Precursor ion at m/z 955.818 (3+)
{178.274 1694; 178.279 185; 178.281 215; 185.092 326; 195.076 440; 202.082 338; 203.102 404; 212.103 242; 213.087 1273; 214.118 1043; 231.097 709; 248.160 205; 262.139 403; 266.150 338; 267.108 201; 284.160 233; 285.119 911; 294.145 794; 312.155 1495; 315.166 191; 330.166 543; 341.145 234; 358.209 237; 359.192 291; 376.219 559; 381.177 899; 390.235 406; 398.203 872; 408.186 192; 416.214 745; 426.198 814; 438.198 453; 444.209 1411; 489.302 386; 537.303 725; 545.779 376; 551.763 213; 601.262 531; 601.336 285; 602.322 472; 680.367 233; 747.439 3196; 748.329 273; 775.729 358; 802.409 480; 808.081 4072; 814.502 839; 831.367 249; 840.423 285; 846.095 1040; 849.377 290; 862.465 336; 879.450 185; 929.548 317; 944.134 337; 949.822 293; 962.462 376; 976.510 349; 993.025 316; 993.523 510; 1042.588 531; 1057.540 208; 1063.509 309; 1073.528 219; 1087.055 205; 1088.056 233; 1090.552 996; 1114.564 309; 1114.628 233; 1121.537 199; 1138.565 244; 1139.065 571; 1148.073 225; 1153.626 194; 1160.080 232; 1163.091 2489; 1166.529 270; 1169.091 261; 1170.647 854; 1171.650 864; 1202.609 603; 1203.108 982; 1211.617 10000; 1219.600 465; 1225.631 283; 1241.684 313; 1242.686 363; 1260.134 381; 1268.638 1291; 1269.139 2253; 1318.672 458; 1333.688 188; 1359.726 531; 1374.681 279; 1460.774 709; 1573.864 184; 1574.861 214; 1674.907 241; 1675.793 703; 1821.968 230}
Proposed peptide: ETVNPPNEYFTLTGVLNNDPIFKDK - almost certain, 99%
Modifications: none; Formula: C130H197N31O42; Calculated mass: 2864.4232 Da; Explained intensity: 61%; Bond coverage: 20 of 24; Protein: Topoisomerase 1-associated factor 1 (TOF1, P53840); Residues: 860-884; Organism: Saccharomyces cerevisiae; Observed mass: 2864.432 Da; Order taken from the database: E1-T2, G14-V15, P20-I21, D24-K25
Assignments:
- y2, 262.139
- y3, 390.235
- y4, 537.303
- y6, 747.439
- y7, 862.465
- y8, 976.510
- y9, 1090.552
- y9²⁺, 545.779
- y10²⁺, 602.322
- y12, 1359.726
- y12²⁺, 680.367
- y13, 1460.774
- y14, 1573.864
- y15, 1674.907
- y16, 1821.968
- y17²⁺, 993.025
- y18²⁺, 1057.540
- y19²⁺, 1114.564
- y20²⁺, 1163.091
- y21²⁺, 1211.617
- y22²⁺, 1268.638
- y22³⁺, 846.095
- b2, 231.097
- b3, 330.166
- b4, 444.209
- y9-NH3, 1073.528
- y21-H2O²⁺, 1202.609
- y21-NH3²⁺, 1203.108
- y22-NH3²⁺, 1260.134
- b2-H2O, 213.087
- b3-H2O, 312.155
- b4-H2O, 426.198
- a2, 203.102
- a4, 416.214
- internal-NP, 212.103
- internal-VN, 214.118
- internal-TVN, 315.166
- internal-PNE, 341.145
- internal-PIF, 358.209
- internal-PPNE, 438.198
- internal-PPNEY, 601.262
- internal-PIFKD, 601.336
- internal-PPNEYF, 748.329
- y17²⁺ 13C, 993.523
- y22²⁺ 13C, 1269.139
- y14 13C, 1574.861

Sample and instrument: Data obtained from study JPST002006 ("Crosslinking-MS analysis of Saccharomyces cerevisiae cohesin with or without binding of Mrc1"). Organism of origin: Saccharomyces cerevisiae. Sample conditions: material: purified proteins (cohesin, Tof1-Csm3, Chl1); treatment: with Mrc1; extract: size exclusion chromatography crosslink enrichment; fraction: SEC fraction 7. The sample was digested using trypsin. The data come from Orbitrap Fusion Lumos.